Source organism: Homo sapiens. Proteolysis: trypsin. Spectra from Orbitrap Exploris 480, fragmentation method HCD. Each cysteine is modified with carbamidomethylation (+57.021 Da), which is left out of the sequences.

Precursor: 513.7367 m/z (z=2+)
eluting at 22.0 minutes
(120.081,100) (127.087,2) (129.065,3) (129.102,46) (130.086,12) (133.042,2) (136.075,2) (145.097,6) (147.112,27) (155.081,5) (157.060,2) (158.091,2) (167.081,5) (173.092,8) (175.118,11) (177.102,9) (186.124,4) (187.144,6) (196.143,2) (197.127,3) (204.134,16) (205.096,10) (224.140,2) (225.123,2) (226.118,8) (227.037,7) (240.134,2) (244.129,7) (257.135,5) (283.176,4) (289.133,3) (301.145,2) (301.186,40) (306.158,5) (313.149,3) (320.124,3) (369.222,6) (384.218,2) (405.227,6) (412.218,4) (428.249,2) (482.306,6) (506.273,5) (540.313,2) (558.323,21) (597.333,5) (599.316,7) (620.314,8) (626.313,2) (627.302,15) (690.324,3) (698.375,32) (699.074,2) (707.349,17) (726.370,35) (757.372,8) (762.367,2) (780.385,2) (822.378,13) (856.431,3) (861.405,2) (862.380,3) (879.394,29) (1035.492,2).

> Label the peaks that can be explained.
120.081 immonium F; 158.091 y1-NH3; 175.118 y1; 177.102 a2; 205.096 b2; 289.133 y2-NH3; 306.158 y2; 320.124 b3; 405.227 y3; 506.273 y4; 620.314 y5; 690.324 y6-NH3; 707.349 y6; 822.378 y7; 862.380 y8-NH3; 879.394 y8

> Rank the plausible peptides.
FGDSNTVMR (0.99)